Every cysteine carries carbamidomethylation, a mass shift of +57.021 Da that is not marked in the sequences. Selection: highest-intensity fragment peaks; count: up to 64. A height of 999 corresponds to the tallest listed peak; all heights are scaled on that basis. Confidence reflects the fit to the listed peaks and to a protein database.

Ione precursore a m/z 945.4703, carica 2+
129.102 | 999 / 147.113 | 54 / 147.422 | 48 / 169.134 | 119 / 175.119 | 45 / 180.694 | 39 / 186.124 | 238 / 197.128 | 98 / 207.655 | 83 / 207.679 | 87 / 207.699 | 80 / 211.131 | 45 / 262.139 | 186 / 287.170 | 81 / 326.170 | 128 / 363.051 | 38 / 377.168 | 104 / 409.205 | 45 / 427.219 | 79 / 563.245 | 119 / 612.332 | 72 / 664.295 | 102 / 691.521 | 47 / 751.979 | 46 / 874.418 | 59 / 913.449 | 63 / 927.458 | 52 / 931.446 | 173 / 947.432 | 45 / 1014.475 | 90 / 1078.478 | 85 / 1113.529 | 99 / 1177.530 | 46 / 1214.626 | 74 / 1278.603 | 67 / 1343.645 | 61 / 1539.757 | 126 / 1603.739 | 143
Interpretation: TGKPVETVM(ox)GPLTWDDK
Probability correct: 0.99
Alternatives: none
Theoretical neutral mass: 1888.9241 Da; Mass error: +1.0 ppm; Bonds covered: 10 of 16; Measured neutral mass: 1888.926 Da; Order taken from the database: T1-K3, P4-E6, T7-V8, P11-L12
Labelled peaks: 129.102 [y1-H2O], 147.113 [y1], 262.139 [y2], 287.170 [b3], 326.170 [internal PVE], 377.168 [y3], 427.219 [internal PVET], 563.245 [y4], 612.332 [b6], 664.295 [y5], 874.418 [y7], 913.449 [y8-H2O], 931.446 [y8], 1078.478 [y9], 1278.603 [y11], 1343.645 [y12-CH4SO], 1539.757 [y14-CH4SO], 1603.739 [y14]

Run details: The digestion used trypsin. Recorded with HCD fragmentation (instrument: Q Exactive).